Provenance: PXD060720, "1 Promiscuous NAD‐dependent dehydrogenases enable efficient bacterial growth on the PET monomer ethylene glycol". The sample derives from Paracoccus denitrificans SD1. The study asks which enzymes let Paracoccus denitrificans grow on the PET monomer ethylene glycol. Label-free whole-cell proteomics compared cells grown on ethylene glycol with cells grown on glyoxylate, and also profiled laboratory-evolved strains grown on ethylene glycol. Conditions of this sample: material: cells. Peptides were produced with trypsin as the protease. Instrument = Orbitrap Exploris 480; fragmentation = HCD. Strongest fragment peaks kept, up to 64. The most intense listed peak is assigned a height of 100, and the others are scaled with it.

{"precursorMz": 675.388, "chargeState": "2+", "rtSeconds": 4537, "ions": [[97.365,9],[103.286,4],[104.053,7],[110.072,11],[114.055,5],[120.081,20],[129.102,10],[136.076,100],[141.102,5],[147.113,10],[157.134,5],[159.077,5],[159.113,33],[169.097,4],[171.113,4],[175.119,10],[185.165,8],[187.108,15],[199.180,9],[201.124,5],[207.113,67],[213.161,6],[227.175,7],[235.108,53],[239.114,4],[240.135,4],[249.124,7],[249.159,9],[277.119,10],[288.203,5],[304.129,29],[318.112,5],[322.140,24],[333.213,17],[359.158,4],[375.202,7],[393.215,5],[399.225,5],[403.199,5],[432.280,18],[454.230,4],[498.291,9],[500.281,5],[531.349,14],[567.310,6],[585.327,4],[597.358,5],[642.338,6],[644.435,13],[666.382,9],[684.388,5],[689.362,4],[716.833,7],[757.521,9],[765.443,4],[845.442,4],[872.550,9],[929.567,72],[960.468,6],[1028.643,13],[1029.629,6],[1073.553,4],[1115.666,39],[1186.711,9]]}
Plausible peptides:
#1 YASVGDIIVVSVK	near certain, 99%
Molecular formula: C62H104N14O19
Cleavages seen: 11 of 12
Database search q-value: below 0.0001
From protein: Large ribosomal subunit protein uL14 (rplN, A1B037)
Stretches of unproven order: S11-V12
Peaks accounted for:
- 129.10: y1-H2O
- 136.08: immonium Y
- 147.11: y1
- 159.08: internal AS
- 159.11: internal SV-CO
- 169.10: internal SV-H2O
- 185.17: internal IV-CO
- 187.11: internal SV
- 199.18: internal II-CO
- 207.11: a2
- 213.16: internal IV
- 227.18: internal II
- 235.11: b2
- 304.13: b3-H2O
- 322.14: b3
- 333.21: y3
- 359.16: internal SVGD
- 399.23: internal GDII
- 403.20: b4-H2O
- 432.28: y4
- 531.35: y5
- 644.44: y6
- 666.38: parent-H2O^2
- 757.52: y7
- 872.55: y8
- 929.57: y9
- 1028.64: y10
- 1115.67: y11
- 1186.71: y12